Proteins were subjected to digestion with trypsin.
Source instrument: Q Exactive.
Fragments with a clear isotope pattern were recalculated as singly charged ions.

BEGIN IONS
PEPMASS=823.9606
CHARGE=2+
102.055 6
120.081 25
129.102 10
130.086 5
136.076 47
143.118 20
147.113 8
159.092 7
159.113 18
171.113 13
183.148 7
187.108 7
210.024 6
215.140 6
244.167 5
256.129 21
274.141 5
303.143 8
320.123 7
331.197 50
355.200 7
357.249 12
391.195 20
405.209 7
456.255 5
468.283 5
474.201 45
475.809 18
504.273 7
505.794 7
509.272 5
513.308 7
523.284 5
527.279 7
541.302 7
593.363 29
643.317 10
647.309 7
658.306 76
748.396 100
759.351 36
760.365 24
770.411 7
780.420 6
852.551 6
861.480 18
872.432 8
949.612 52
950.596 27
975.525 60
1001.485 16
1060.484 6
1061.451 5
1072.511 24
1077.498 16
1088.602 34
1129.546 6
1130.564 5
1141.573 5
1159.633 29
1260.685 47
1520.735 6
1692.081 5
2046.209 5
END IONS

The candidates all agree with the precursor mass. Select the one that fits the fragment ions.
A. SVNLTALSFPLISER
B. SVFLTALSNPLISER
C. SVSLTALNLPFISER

Option C, SVSLTALNLPFISER.

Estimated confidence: confident
Peak labels: 102.055 [E immonium]; 120.081 [F immonium]; 159.113 [a2]; 187.108 [b2]; 256.129 [b3-H2O]; 274.141 [b3]; 391.195 [y3]; 504.273 [y4]; 541.302 [b6-H2O]; 748.396 [y6]; 861.480 [y7]; 975.525 [y8]; 1088.602 [y9]; 1159.633 [y10]; 1260.685 [y11]